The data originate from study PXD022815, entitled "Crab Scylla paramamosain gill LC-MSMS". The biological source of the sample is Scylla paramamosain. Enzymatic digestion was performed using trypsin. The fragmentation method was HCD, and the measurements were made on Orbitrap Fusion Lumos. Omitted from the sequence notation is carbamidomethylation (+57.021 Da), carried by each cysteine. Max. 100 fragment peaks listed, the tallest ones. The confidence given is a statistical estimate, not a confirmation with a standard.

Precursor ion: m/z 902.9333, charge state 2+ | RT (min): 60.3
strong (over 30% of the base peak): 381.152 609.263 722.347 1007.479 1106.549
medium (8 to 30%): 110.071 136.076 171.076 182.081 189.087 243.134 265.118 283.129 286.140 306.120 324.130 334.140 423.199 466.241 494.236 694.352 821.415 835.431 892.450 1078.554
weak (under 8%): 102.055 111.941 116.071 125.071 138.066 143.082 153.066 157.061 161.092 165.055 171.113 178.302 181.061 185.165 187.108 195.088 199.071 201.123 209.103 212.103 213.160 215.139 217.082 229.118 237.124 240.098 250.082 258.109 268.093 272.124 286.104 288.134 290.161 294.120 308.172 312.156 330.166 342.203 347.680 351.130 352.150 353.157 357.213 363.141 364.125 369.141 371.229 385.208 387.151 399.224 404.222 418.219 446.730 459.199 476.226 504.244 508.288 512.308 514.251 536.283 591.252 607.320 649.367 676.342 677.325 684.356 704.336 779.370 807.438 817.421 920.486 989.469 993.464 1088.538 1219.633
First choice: DAHGIDILGDVIESSTY - 0.99
Modifications: none | Elemental formula: C78H121N19O30 | Monoisotopic mass: 1803.8527 Da | Intensity explained: 83% | Backbone bonds with an ion: 12 of 16 | Observed mass: 1803.852 Da
Peak assignments:
* 182.08 = y1 +Y
* 283.13 = y2 +T
* 324.13 = b3 +DAH
* 381.15 = b4 +G
* 494.24 = b5 +I
* 609.26 = b6 +D
* 722.35 = b7 +I
* 835.43 = b8 +L
* 418.22 = b8²⁺
* 892.45 = b9 +G
* 446.73 = b9²⁺
* 1007.48 = b10 +D
* 504.24 = b10²⁺
* 1106.55 = b11 +V
* 1219.63 = b12 +I
* 265.12 = y2-H2O
* 352.15 = y3-H2O
* 306.12 = b3-H2O
* 363.14 = b4-H2O
* 476.23 = b5-H2O
* 591.25 = b6-H2O
* 704.34 = b7-H2O
* 817.42 = b8-H2O
* 989.47 = b10-H2O
* 1088.54 = b11-H2O
* 353.16 = a4
* 466.24 = a5
* 694.35 = a7
* 807.44 = a8
* 1078.55 = a11
* 161.09 = int. ST-CO
* 171.08 = int. ST-H2O
* 171.11 = int. GI
* 185.17 = int. VI-CO
* 189.09 = int. ST
* 195.09 = int. HG
* 199.07 = int. ES-H2O
* 201.12 = int. ID-CO
* 209.10 = int. AH
* 213.16 = int. VI
* 215.14 = int. IE-CO
* 217.08 = int. ES
* 229.12 = int. ID
* 243.13 = int. IE
* 272.12 = int. GDV
* 286.14 = int. GID
* 308.17 = int. HGI
* 312.16 = int. IES-H2O
* 330.17 = int. IES
* 342.20 = int. IDI
* 385.21 = int. LGDV
* 399.22 = int. GIDI
* 423.20 = int. HGID
* 102.06 = E immonium
* 110.07 = H immonium
* 136.08 = Y immonium